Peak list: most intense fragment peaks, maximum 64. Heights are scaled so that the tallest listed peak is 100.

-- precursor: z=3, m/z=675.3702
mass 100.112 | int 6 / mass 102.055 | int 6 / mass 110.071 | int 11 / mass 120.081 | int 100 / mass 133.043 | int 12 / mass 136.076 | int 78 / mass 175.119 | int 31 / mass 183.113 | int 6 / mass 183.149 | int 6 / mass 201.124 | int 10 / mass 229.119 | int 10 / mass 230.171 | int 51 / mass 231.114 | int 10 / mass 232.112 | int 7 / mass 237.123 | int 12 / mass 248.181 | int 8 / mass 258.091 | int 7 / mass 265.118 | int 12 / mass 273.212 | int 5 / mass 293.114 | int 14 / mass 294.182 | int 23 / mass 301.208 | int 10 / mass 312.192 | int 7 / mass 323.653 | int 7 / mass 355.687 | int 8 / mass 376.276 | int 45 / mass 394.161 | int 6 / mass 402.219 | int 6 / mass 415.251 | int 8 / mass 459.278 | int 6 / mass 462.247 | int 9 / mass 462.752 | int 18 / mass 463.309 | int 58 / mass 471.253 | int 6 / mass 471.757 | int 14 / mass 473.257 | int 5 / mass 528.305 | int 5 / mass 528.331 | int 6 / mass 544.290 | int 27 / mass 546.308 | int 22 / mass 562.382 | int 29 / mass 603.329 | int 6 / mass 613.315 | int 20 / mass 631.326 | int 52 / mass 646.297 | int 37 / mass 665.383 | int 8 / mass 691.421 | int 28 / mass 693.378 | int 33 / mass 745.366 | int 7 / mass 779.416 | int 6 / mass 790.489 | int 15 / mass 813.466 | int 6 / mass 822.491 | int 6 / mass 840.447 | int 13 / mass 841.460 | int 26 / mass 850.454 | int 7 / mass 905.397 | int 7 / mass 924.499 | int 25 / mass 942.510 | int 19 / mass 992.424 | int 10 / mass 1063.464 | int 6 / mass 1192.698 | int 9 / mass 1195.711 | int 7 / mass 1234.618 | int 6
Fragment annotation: {"376.276": "y1", "463.309": "y2", "562.382": "y3", "691.421": "y4", "790.489": "y5", "402.219": "b2", "473.257": "b3", "544.290": "b4", "631.326": "b5", "841.460": "b7", "942.510": "b8", "1234.618": "b10", "613.315": "b5-H2O", "924.499": "b8-H2O", "603.329": "a5", "813.466": "a7", "201.124": "int. EV-CO", "229.119": "int. EV", "237.123": "int. TY-CO", "265.118": "int. TY", "293.114": "int. YE", "294.182": "int. PLT-H2O", "312.192": "int. PLT", "394.161": "int. TYE", "102.055": "immonium E", "136.076": "immonium Y", "230.171": "tag ion"}
Best hit: [TMT6plex]-GDAASPLTYEVEVSK[TMT6plex]
Confidence in the match: confident, 99%
Other possibilities: n/a
Theoretical neutral mass: 2023.0879 Da
Precursor error: +0.4 ppm
Bonds covered: 11 of 14
Precursor neutral mass: 2023.089 Da
Order not shown by the fragments: G1-D2, P6-L7, Y9-E10

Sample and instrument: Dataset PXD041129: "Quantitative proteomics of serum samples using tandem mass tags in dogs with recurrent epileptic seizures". The sample was taken from Canis lupus. Serum proteins reduced, alkylated, acetone precipitated, trypsin digested, TMT six-plex labeled, combined with internal standard pool; nanoLC C18 120 min gradient, Q Exactive Plus DDA Top8. Experimental condition: material: serum. Digestion was done with trypsin.